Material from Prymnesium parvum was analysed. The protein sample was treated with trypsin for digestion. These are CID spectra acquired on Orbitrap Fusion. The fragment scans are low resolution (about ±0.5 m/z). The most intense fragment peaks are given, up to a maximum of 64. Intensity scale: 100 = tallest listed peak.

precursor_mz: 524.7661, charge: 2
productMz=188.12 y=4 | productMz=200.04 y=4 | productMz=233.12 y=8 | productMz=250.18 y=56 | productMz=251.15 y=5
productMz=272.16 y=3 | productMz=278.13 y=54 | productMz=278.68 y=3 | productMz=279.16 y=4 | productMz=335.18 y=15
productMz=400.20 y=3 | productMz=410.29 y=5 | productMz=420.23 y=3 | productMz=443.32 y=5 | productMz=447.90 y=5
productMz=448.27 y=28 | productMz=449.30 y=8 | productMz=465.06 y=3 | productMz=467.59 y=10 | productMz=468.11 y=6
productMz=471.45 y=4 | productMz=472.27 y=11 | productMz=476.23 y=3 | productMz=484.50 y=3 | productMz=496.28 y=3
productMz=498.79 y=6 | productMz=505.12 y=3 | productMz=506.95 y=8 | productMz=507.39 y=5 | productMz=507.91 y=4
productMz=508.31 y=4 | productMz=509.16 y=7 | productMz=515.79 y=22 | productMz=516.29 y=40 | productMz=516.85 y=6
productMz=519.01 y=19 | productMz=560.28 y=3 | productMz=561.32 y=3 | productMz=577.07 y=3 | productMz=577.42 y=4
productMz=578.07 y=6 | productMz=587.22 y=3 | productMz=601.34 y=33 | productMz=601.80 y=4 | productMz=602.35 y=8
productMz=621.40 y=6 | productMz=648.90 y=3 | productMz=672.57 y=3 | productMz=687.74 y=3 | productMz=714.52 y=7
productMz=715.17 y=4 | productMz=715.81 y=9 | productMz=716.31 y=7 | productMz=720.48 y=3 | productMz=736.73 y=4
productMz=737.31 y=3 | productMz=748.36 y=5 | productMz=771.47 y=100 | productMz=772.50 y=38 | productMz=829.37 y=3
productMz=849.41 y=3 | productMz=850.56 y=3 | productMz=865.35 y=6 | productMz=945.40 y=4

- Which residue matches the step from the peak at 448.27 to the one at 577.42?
  Observed 129.15, residue mass 129.04, matched to glutamate (E).

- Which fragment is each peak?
    472.27 y4
  601.34 y5
  714.52 y6
  771.47 y7
  467.59 y8 2+
  278.13 b2
  335.18 b3
  448.27 b4
  577.42 b5
  560.28 b5-NH3
  250.18 a2
  420.23 a4
  515.79 prec-H2O 2+
  449.30 b4 iso1
  772.50 y7 iso1

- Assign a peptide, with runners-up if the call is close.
  1. NYGIEPIDK (0.99)

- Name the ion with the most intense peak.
  The peak at m/z 771.47 comes from y7, that is, the last 7 residues (GIEPIDK), charge 1+.

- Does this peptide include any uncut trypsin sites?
  None present.

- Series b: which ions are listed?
  b2, b3, b4 and b5.

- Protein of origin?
  E1 ubiquitin-activating enzyme (AB1Y20_007179, A0AB34IWQ4), residues 899 to 907.